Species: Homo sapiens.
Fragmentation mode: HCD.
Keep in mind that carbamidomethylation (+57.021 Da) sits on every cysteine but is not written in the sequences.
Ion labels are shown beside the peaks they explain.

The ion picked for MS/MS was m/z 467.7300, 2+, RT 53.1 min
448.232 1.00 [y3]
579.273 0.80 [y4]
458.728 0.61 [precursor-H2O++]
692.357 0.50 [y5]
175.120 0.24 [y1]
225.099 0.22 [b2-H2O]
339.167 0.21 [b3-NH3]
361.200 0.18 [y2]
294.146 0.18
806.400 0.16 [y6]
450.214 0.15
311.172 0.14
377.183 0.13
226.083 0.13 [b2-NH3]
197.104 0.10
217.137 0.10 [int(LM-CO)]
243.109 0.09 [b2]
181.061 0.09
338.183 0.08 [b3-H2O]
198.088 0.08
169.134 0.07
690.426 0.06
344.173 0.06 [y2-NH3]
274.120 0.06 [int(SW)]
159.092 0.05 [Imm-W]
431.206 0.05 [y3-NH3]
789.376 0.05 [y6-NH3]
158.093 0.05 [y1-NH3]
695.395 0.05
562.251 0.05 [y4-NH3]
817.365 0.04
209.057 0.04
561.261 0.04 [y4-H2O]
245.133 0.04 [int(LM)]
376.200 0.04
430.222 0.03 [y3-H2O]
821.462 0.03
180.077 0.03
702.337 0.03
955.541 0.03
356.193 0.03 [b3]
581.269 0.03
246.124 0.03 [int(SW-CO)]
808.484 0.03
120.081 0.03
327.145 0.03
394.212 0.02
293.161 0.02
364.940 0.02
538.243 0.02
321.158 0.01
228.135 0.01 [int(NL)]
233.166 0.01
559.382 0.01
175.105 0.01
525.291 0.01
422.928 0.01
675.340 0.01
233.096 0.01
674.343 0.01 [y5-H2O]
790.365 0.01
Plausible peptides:
  QNLMSWR [strong, 90%]
Mods: none; Formula: C40H63N13O11S; Theoretical neutral mass: 933.4491 Da; Backbone bonds with an ion: 6 of 6; Observed mass: 933.445 Da; Order taken from the database: none